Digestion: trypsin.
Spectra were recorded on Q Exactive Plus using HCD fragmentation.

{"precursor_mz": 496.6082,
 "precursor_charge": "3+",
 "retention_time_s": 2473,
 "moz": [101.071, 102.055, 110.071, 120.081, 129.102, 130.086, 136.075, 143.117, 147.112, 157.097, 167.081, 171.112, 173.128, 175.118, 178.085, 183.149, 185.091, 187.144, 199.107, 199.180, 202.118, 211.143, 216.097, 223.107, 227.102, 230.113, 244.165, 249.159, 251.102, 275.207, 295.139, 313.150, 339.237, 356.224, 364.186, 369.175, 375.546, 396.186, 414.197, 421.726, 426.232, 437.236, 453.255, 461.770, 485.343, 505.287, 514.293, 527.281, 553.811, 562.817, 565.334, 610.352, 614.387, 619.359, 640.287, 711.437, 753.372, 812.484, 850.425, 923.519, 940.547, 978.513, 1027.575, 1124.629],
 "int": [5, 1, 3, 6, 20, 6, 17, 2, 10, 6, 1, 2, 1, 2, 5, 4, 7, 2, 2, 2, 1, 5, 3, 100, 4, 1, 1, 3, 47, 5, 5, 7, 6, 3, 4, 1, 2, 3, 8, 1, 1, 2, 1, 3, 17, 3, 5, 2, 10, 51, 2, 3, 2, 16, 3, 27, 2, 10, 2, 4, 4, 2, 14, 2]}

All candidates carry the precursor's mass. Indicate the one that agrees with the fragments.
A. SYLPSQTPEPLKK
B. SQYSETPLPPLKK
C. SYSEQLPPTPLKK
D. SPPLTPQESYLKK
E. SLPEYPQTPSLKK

Option A.

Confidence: secure
Peak labels:
- 101.071: Q immonium
- 102.055: E immonium
- 129.102: y1-H2O+
- 130.086: y1-NH3+
- 136.075: Y immonium
- 147.112: y1+
- 157.097: PS-CO internal
- 167.081: PS-H2O internal
- 171.112: TP-CO internal
- 183.149: LP-CO internal
- 185.091: PS internal
- 199.107: TP internal
- 202.118: QT-CO internal
- 211.143: LP internal
- 216.097: SQ internal
- 223.107: a2+
- 227.102: PE internal
- 230.113: QT internal
- 251.102: b2+
- 275.207: y2+
- 295.139: PSQ-H2O internal
- 313.150: PSQ internal
- 339.237: PLK internal
- 356.224: y6++
- 364.186: b3+
- 375.546: y10+++
- 414.197: PSQT internal
- 426.232: LPSQ internal
- 437.236: PEPL internal
- 461.770: y8-H2O++
- 485.343: y4+
- 505.287: y9-H2O++
- 514.293: y9++
- 553.811: y10-H2O++
- 562.817: y10++
- 565.334: PEPLK internal
- 610.352: y11-H2O++
- 614.387: y5+
- 619.359: y11++
- 640.287: PSQTPE internal
- 711.437: y6+
- 812.484: y7+
- 923.519: y8-NH3+
- 940.547: y8+
- 1027.575: y9+
- 1124.629: y10+